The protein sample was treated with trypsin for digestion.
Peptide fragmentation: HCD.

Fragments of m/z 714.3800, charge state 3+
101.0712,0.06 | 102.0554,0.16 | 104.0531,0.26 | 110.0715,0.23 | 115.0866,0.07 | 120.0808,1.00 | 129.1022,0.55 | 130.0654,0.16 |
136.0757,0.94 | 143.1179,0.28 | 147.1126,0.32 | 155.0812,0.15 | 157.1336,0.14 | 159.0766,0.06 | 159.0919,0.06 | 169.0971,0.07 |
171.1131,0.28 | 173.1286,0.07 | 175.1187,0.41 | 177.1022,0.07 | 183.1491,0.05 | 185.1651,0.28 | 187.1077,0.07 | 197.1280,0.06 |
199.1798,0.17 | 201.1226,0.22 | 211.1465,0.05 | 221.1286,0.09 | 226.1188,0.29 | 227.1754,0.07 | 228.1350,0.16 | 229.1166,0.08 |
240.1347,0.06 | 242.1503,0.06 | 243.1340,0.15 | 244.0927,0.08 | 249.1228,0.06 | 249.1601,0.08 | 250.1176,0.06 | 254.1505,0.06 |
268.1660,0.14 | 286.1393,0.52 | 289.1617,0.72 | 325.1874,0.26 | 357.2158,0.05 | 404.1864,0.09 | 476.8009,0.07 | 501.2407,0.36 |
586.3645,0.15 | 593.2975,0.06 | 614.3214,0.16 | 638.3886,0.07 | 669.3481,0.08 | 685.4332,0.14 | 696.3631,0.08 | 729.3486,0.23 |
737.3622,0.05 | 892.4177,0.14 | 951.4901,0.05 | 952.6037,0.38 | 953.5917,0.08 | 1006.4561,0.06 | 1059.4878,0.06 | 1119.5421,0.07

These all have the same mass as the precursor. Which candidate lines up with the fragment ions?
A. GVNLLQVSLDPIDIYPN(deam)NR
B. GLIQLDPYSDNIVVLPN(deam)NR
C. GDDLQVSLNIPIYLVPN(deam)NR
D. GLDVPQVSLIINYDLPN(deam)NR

Answer: D
Number of matched b and y ions: 5 for A, 6 for B, 4 for C and 11 for D.

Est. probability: 0.95
Matched peaks: 136.0757 Imm-Y, 289.1617 y2, 286.1393 b3, 175.1187 y1, 501.2407 y4, 171.1131 b2, 143.1179 a2, 325.1874 int VPQ, 729.3486 y6, 614.3214 y5, 892.4177 y7, 404.1864 y3, 638.3886 int PQVSLI, 1119.5421 y9, 1006.4561 y8, 593.2975 b6-NH3, 101.0712 Imm-Q